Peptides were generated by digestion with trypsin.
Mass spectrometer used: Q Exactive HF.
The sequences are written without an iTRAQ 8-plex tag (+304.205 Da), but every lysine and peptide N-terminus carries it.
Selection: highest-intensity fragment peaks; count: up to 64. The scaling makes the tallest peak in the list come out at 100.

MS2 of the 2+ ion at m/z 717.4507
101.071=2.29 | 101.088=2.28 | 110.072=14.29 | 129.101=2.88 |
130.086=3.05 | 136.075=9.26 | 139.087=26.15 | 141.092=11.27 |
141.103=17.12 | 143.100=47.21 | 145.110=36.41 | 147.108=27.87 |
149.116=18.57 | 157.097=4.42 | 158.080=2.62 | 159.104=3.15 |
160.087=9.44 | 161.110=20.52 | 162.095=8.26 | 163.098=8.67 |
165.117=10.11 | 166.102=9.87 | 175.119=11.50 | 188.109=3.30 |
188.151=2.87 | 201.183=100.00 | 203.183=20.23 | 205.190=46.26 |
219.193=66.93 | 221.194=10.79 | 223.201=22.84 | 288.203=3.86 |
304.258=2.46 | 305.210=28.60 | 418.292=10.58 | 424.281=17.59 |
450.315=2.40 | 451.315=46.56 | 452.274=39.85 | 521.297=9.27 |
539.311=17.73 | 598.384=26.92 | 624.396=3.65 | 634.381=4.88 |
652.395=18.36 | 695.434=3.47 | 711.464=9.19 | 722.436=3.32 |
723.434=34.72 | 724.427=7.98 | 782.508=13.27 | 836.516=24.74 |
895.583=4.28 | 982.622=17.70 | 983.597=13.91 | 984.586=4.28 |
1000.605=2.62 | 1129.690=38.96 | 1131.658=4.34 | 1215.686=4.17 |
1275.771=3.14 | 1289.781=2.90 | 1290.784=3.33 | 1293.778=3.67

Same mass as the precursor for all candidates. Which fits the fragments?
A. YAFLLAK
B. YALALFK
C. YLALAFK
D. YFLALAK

Option B.

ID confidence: 0.99
Fragment matches: [(136.08, "Imm-Y"), (305.21, "intact tag"), (451.32, "y1"), (521.30, "b2-H2O"), (539.31, "b2"), (598.38, "y2"), (624.40, "a3"), (634.38, "b3-H2O"), (652.40, "b3"), (695.43, "a4"), (711.46, "y3"), (723.43, "b4"), (782.51, "y4"), (836.52, "b5"), (895.58, "y5"), (983.60, "b6")]